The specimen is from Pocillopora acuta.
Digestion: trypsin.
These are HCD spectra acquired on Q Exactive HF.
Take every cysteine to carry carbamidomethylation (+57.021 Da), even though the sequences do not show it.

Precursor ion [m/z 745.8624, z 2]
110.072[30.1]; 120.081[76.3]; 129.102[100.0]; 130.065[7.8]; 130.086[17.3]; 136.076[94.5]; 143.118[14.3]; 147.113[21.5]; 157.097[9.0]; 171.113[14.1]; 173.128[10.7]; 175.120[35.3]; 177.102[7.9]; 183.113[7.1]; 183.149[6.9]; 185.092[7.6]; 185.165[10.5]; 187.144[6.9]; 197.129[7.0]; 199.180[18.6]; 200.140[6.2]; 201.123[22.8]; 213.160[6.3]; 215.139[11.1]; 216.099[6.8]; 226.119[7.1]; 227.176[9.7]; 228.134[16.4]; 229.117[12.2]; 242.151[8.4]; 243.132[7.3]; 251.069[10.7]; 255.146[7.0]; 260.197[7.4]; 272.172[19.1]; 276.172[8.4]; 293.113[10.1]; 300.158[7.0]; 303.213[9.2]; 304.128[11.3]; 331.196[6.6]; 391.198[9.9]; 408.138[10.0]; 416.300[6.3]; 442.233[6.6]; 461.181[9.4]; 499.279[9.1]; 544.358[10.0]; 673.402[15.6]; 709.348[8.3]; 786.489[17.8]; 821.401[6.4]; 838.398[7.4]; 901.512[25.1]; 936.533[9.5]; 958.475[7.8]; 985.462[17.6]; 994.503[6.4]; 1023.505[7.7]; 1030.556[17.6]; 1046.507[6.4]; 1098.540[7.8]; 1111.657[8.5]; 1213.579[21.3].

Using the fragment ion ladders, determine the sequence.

A precursor at m/z 745.8624 with charge 2+ means a neutral mass of 1489.710 Da.

For the y series, read from the C-terminus and start from water plus a proton (19.018):
y1 175.120: +156.102 = R
y2 303.213: +128.093 = K
y3 416.300: +113.087 = L/I
y4 544.358: +128.058 = Q
y5 673.402: +129.044 = E
y6 786.489: +113.087 = L/I
y7 901.512: +115.023 = D
y8 1030.556: +129.044 = E
End of the y ladder to MH+: 460.16 = an open gap

Putting the steps together: {460.16}EDLEQLKR. This is not a full sequence. L is written for L/I.

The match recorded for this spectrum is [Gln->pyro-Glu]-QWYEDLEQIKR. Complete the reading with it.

460.16 = [Gln->pyro-Glu]-QWY (calculated 460.175)
The peptide's calculated mass is 1489.720 Da.

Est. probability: 90%
Labelled peaks:
* 136.076 = immonium Y
* 175.120 = y1
* 303.213 = y2
* 408.138 = int. YED
* 416.300 = y3
* 461.181 = b3
* 544.358 = y4
* 673.402 = y5
* 786.489 = y6
* 901.512 = y7
* 1030.556 = y8
Likely co-fragmented peptide: FKDIFEEIYER [z=2] - b2 276.172, b3 391.198, y6 838.398, y7 985.462, y9 1213.579